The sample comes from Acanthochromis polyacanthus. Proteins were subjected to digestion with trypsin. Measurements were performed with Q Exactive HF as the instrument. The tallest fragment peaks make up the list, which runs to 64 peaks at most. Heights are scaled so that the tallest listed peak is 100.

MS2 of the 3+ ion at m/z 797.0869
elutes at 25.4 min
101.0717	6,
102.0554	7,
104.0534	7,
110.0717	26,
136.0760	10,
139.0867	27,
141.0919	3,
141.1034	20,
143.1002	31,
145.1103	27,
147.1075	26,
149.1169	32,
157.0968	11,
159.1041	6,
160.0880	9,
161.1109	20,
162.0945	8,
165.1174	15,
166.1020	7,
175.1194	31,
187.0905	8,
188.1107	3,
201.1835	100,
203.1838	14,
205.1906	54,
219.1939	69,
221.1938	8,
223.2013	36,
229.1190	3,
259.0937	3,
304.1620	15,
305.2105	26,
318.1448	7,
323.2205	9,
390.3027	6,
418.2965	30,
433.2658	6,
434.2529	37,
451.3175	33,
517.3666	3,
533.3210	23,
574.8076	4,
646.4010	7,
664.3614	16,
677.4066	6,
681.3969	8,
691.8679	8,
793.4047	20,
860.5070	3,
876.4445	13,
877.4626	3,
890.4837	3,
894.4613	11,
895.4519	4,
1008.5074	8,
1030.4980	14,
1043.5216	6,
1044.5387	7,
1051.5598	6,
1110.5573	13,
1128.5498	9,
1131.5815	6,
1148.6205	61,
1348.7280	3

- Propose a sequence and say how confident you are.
  (+304.21)-EVMETFSIPGEK(+304.21)EER [very strong, 99%]

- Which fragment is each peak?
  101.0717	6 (unassigned),
102.0554	7 (Imm-E),
104.0534	7 (Imm-M),
110.0717	26 (unassigned),
136.0760	10 (unassigned),
139.0867	27 (unassigned),
141.0919	3 (unassigned),
141.1034	20 (unassigned),
143.1002	31 (unassigned),
145.1103	27 (unassigned),
147.1075	26 (unassigned),
149.1169	32 (unassigned),
157.0968	11 (unassigned),
159.1041	6 (unassigned),
160.0880	9 (unassigned),
161.1109	20 (unassigned),
162.0945	8 (unassigned),
165.1174	15 (unassigned),
166.1020	7 (unassigned),
175.1194	31 (y(1)),
187.0905	8 (unassigned),
188.1107	3 (unassigned),
201.1835	100 (unassigned),
203.1838	14 (unassigned),
205.1906	54 (unassigned),
219.1939	69 (unassigned),
221.1938	8 (unassigned),
223.2013	36 (unassigned),
229.1190	3 (unassigned),
259.0937	3 (unassigned),
304.1620	15 (y(2)),
305.2105	26 (whole tag),
318.1448	7 (unassigned),
323.2205	9 (unassigned),
390.3027	6 (unassigned),
418.2965	30 (unassigned),
433.2658	6 (unassigned),
434.2529	37 (b(1)),
451.3175	33 (unassigned),
517.3666	3 (unassigned),
533.3210	23 (b(2)),
574.8076	4 (y(7)++),
646.4010	7 (unassigned),
664.3614	16 (b(3)),
677.4066	6 (unassigned),
681.3969	8 (unassigned),
691.8679	8 (unassigned),
793.4047	20 (b(4)),
860.5070	3 (unassigned),
876.4445	13 (b(5)-H2O),
877.4626	3 (unassigned),
890.4837	3 (unassigned),
894.4613	11 (b(5)),
895.4519	4 (unassigned),
1008.5074	8 (unassigned),
1030.4980	14 (unassigned),
1043.5216	6 (unassigned),
1044.5387	7 (unassigned),
1051.5598	6 (y(6)),
1110.5573	13 (b(7)-H2O),
1128.5498	9 (b(7)),
1131.5815	6 (y(7)-NH3),
1148.6205	61 (y(7)),
1348.7280	3 (y(9))